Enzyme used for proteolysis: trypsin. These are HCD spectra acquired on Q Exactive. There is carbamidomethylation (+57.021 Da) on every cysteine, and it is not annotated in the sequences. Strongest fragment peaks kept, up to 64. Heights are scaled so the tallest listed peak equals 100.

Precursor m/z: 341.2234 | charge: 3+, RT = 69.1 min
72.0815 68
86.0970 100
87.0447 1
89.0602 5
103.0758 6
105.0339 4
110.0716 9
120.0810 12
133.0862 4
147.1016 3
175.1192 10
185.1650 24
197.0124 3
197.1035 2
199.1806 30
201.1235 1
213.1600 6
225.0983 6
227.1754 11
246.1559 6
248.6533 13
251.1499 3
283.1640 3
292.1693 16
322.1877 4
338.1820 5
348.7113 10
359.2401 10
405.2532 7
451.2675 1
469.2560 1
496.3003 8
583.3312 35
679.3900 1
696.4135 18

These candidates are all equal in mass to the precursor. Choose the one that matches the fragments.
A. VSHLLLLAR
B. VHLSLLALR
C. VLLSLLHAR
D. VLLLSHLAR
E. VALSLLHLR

Candidate D: VLLLSHLAR.

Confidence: 99%
Marked peaks: {"y1+": 175.1192, "y2+": 246.1559, "y3+": 359.2401, "y4+": 496.3003, "y4++": 248.6533, "y5+": 583.3312, "y5++": 292.1693, "y6+": 696.4135, "y6++": 348.7113, "y7++": 405.2532, "b2+": 213.1600, "y5-H2O++": 283.1640, "y6-NH3+": 679.3900, "a2+": 185.1650, "int. SH-CO": 197.1035, "int. LL-CO": 199.1806, "int. LS": 201.1235, "int. SH": 225.0983, "int. LL": 227.1754, "int. HL": 251.1499, "int. HLA": 322.1877, "int. LSH": 338.1820, "int. LLSH": 451.2675, "imm V": 72.0815, "imm L/I": 86.0970, "imm H": 110.0716}